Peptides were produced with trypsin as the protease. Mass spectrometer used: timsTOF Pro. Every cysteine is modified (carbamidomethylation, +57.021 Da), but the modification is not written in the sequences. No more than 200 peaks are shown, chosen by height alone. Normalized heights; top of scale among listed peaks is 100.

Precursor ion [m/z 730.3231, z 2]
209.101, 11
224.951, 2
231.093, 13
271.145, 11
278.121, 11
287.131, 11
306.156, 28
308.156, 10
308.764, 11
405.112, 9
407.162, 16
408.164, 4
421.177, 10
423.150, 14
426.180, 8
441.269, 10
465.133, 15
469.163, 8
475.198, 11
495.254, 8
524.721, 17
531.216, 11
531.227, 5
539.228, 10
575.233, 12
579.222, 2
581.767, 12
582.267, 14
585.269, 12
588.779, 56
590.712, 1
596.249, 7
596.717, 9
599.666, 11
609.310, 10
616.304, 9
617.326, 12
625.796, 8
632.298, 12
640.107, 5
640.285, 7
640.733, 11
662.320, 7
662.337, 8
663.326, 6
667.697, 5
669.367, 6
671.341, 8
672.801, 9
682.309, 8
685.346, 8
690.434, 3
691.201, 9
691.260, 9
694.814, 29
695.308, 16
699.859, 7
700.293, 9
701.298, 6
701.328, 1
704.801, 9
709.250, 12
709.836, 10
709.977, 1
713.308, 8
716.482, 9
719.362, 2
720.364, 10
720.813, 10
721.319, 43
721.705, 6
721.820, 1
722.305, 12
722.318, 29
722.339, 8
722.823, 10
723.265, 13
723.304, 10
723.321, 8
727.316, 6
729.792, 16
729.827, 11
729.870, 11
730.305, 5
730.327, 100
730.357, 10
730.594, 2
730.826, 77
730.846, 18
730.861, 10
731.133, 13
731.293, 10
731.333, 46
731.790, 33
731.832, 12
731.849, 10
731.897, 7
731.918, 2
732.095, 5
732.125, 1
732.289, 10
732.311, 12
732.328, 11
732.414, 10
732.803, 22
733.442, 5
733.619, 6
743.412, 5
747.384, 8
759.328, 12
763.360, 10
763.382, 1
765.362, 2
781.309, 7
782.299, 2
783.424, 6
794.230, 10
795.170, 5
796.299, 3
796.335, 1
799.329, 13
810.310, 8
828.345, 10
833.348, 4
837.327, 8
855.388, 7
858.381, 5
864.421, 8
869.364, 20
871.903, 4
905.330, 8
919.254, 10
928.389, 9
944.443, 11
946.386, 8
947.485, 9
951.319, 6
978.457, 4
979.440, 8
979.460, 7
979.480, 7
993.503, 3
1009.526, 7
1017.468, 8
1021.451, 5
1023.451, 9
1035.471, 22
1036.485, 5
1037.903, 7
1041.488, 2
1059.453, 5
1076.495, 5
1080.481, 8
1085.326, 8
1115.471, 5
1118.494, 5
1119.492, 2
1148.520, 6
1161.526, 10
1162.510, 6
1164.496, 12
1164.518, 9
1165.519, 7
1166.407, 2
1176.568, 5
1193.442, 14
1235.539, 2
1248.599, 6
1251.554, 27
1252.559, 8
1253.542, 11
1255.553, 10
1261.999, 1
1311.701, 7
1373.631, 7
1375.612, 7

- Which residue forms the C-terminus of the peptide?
  Arginine, i.e. R.

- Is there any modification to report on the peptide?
  None.

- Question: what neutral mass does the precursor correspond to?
  Computed: 1458.632 Da. Method: (m/z − 1.00728) × 2.

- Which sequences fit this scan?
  {"AHSEGNTTAGLDMR": 0.99}

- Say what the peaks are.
  209.101 (b2), 278.121 (b3-H2O), 306.156 (y2), 407.162 (b4-H2O), 408.164 (b4-H2O iso1), 421.177 (y3), 426.180 (b9-H2O++), 596.249 (b6), 662.337 (y6), 694.814 (y13++), 721.319 (parent-H2O++), 721.820 (parent-H2O++ iso1), 730.327 (parent++), 730.826 (parent++ iso1), 763.360 (y7), 781.309 (b8-NH3), 864.421 (y8), 869.364 (b9), 978.457 (y9), 1017.468 (y10-H2O), 1021.451 (b11-H2O), 1035.471 (y10), 1164.518 (y11), 1165.519 (y11 iso1), 1251.554 (y12), 1252.559 (y12 iso1)

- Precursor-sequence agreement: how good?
  The error is -14.0 ppm, given a calculated m/z of 730.3333.

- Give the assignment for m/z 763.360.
  m/z 763.360 is assigned as y7, that is, the last 7 residues (TAGLDMR), charge 1+.

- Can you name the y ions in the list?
  y2, y3, y6, y7, y8, y9, y10, y11, y12 and y13.